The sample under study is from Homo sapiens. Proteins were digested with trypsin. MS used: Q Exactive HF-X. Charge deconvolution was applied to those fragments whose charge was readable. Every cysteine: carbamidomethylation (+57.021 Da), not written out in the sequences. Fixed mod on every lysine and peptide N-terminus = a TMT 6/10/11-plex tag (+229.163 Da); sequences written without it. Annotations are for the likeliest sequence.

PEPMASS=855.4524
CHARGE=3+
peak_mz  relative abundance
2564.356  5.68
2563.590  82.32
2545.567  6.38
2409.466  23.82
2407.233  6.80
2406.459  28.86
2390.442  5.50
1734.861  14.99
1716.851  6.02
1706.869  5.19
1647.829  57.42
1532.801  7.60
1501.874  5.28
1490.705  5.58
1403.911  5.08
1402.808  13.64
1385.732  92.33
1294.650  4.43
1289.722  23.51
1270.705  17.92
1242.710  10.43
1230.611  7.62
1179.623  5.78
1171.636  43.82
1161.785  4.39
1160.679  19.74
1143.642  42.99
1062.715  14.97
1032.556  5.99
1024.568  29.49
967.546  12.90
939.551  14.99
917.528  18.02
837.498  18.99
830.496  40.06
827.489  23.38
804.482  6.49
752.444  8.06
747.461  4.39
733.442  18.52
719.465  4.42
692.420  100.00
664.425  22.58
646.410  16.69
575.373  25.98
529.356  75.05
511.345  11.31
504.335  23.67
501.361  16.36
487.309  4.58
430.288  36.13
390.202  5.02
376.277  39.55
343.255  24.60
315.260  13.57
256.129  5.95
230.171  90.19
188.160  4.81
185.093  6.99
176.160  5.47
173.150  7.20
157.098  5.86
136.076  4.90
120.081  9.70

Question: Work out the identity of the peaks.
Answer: 120.081 F immonium, 136.076 Y immonium, 230.171 cleaved tag, 256.129 internal PSA, 376.277 y1, 390.202 b1, 487.309 y2-NH3, 504.335 y2, 575.373 y3, 646.410 y4, 719.465 a2, 733.442 y5, 747.461 b2, 804.482 b3, 830.496 y6, 917.528 y7, 939.551 a4, 967.546 b4, 1024.568 b5, 1032.556 y8, 1143.642 a6, 1171.636 b6, 1179.623 y9, 1242.710 a7, 1270.705 b7, 1294.650 y10, 1385.732 b8, 1532.801 b9, 1647.829 b10, 1706.869 a11, 1716.851 b11-H2O, 1734.861 b11, 2564.356 precursor

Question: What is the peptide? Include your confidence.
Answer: CKGYGFVDFDSPSAAQK [very high]